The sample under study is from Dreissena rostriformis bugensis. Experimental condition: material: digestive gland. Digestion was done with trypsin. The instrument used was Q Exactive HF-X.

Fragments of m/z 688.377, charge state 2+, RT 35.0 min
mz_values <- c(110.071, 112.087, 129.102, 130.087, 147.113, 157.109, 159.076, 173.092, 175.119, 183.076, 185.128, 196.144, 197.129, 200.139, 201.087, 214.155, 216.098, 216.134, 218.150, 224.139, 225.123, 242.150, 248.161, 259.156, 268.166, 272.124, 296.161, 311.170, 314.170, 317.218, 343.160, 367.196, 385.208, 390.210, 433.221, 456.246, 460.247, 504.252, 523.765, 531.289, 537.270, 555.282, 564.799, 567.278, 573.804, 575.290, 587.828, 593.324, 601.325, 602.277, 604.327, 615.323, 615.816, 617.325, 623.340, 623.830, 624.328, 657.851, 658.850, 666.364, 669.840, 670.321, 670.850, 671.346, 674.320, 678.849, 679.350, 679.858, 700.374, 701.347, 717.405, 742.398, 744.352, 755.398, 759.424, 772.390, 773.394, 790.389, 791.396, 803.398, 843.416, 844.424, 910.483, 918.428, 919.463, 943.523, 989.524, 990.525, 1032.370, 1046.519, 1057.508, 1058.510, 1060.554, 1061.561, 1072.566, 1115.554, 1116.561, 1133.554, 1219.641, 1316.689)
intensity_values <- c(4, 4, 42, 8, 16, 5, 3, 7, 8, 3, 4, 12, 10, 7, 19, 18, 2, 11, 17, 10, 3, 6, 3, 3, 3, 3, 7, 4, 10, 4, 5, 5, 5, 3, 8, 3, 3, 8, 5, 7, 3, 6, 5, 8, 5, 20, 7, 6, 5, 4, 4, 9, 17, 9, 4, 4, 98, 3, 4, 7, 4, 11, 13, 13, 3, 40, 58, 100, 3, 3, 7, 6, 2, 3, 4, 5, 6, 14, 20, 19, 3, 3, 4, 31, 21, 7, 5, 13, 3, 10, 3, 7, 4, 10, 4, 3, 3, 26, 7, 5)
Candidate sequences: {"RFELGRPASNTK": "almost certain, 99%"}
Chemical formula: C59H98N20O18
Calculated mass: 1374.7368 Da
Explained intensity: 23%
Cleavages seen: 6 of 11
Residues whose order the peaks leave open: L4-R6, P7-N10
Peaks accounted for: [(112.087, "imm(R-NH3)"), (129.102, "y1-H2O"), (130.087, "y1-NH3"), (147.113, "y1"), (248.161, "y2"), (433.221, "b3"), (564.799, "b10++"), (601.325, "y11-H2O++"), (615.323, "b11++"), (617.325, "y6"), (679.858, "parent-NH3++"), (742.398, "b6-NH3"), (759.424, "b6"), (910.483, "b8-NH3"), (943.523, "y9"), (1072.566, "y10"), (1219.641, "y11")]